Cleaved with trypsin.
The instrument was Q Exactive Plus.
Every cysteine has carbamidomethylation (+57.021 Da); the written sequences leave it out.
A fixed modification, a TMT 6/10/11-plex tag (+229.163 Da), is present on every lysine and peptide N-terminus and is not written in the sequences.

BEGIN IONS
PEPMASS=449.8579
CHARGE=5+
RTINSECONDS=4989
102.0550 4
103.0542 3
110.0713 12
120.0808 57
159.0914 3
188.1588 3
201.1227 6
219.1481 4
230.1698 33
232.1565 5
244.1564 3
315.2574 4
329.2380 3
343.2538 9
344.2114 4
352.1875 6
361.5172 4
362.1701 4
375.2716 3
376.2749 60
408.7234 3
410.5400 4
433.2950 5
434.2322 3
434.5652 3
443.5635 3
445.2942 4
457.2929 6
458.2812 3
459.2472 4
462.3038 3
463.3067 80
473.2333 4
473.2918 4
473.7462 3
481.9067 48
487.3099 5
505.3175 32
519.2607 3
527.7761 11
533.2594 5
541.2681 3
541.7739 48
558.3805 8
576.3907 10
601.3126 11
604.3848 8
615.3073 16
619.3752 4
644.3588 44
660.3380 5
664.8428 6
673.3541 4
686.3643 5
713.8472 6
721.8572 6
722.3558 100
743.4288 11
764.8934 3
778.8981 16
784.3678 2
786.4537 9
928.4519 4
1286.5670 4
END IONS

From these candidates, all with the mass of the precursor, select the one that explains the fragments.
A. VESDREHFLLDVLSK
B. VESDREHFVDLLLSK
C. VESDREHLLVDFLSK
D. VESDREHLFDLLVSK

It's B: VESDREHFVDLLLSK.

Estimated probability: 99%
Marked peaks: y1 = 376.2749 | y2 = 463.3067 | y2^2+ = 232.1565 | y3 = 576.3907 | b1 = 329.2380 | b2 = 458.2812 | b4 = 660.3380 | b5^2+ = 408.7234 | b7^2+ = 541.7739 | b7^3+ = 361.5172 | b8^2+ = 615.3073 | b8^3+ = 410.5400 | b9^2+ = 664.8428 | b9^3+ = 443.5635 | b10^2+ = 722.3558 | b10^3+ = 481.9067 | b11^2+ = 778.8981 | y2-18 = 445.2942 | y3-18 = 558.3805 | b6-17 = 928.4519 | b7-17^2+ = 533.2594 | b10-17^2+ = 713.8472 | internal LS = 201.1227 | internal FVD = 362.1701 | immonium E = 102.0550 | immonium H = 110.0713 | immonium F = 120.0808 | whole tag = 230.1698